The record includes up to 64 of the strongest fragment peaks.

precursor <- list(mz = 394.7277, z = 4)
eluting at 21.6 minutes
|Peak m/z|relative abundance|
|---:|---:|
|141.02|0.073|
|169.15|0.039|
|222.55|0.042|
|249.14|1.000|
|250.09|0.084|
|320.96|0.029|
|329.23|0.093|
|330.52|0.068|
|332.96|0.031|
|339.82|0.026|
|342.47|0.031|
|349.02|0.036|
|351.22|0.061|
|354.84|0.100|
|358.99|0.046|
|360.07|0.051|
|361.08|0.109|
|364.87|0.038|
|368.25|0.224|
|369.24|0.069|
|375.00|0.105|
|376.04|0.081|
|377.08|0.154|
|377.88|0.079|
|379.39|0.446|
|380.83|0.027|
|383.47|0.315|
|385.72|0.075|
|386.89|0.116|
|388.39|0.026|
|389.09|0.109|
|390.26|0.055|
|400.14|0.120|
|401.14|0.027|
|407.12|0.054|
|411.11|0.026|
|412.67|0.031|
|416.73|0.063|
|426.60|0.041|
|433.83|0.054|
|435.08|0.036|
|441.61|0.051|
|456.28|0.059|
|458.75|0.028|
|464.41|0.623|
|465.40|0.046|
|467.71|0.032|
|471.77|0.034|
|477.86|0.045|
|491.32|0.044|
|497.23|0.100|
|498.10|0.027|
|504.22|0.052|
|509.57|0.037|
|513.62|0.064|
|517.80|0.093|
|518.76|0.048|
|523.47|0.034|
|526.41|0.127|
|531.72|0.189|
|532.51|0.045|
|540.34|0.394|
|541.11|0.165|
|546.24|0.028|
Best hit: [Carbamidomethyl]-KLRPLYNHPAGPR
Estimated confidence: 0.55
Alternatives: K[Carbamidomethyl]LRPLYNHPAGPR - 0.10
Localization is not certain.
Precursor neutral mass: 1574.882 Da
Fragment annotation for the leading candidate: 329.23 y3+ +GPR; 400.14 y4+ +A; 497.23 y5+ +P; 249.14 y5++; 375.00 y7++ +NH; 464.41 y12+++; 540.34 b8++; 401.14 y4+ M+1; 498.10 y5+ M+1

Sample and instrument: The protein sample was treated with trypsin for digestion. The data were collected using CID fragmentation. Fragment m/z values are accurate only to about 0.5.